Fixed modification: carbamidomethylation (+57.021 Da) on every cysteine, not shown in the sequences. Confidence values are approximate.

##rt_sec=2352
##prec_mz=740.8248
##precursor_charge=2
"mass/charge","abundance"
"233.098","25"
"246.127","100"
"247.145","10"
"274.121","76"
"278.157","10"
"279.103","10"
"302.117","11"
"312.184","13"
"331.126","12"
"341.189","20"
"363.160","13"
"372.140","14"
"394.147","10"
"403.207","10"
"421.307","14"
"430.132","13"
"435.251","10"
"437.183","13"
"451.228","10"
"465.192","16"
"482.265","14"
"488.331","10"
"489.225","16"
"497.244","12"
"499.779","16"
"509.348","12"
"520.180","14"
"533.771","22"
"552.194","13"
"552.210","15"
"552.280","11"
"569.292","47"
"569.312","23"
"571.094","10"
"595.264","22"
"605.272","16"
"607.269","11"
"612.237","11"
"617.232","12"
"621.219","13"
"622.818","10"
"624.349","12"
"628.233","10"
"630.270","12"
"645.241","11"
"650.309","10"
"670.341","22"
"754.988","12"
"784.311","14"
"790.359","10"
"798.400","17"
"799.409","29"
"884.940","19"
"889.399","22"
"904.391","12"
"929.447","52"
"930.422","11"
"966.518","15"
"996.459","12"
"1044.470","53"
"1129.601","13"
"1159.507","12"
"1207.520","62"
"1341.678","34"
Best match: SWYDMQTSTAYK (prob. 99%)
PTMs: none
Formula: C66H93N15O22S
Theoretical neutral mass: 1479.6340 Da
Mass error: +0.7 ppm
Bond coverage: 7 of 11
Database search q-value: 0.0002
Neutral mass: 1479.635 Da
Stretches of unproven order: S1-W2, T9-K12
Peak labels: 246.127 a2, 274.121 b2, 437.183 b3, 482.265 y4, 552.210 b4, 569.292 y5, 595.264 y10-H2O 2+, 670.341 y6, 798.400 y7, 929.447 y8, 1044.470 y9, 1207.520 y10

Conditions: The sample was digested using trypsin. Mass spectrometer: timsTOF Pro.